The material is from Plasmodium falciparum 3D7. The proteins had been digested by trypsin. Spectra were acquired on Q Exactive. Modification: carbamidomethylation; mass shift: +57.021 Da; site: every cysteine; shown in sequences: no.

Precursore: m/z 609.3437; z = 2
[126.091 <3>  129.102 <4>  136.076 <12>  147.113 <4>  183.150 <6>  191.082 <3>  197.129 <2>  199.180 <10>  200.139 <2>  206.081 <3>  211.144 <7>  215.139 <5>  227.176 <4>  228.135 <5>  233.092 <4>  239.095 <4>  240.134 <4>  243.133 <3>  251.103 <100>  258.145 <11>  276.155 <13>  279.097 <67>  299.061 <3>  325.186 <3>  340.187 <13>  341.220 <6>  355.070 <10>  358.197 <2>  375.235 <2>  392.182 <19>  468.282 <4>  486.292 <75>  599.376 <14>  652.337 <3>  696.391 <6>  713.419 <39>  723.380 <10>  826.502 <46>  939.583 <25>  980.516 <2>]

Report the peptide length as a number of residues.
Length: 10 residues.

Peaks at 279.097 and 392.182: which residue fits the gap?
The spacing comes out at 113.085. That corresponds to leucine or isoleucine (L/I), residue mass 113.084.

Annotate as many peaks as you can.
147.113: y(1), 276.155: y(2), 486.292: y(4), 599.376: y(5), 713.419: y(6), 826.502: y(7), 939.583: y(8), 279.097: b(2), 392.182: b(3), 129.102: y(1)-H2O, 258.145: y(2)-H2O, 468.282: y(4)-H2O, 696.391: y(6)-NH3, 251.103: a(2), 183.150: internal LP-CO, 199.180: internal LL-CO, 200.139: internal LN-CO, 211.144: internal LP, 215.139: internal IE-CO, 227.176: internal LL, 228.135: internal LN, 243.133: internal IE, 325.186: internal NLP, 340.187: internal PIE, 341.220: internal LLN, 136.076: imm. Y

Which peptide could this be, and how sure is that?
DYLLNLPIEK
Certainty: 99%
Competing matches: -

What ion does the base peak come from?
The peak at m/z 251.103 comes from a(2), that is, the first 2 residues (DY), charge 1+, minus CO.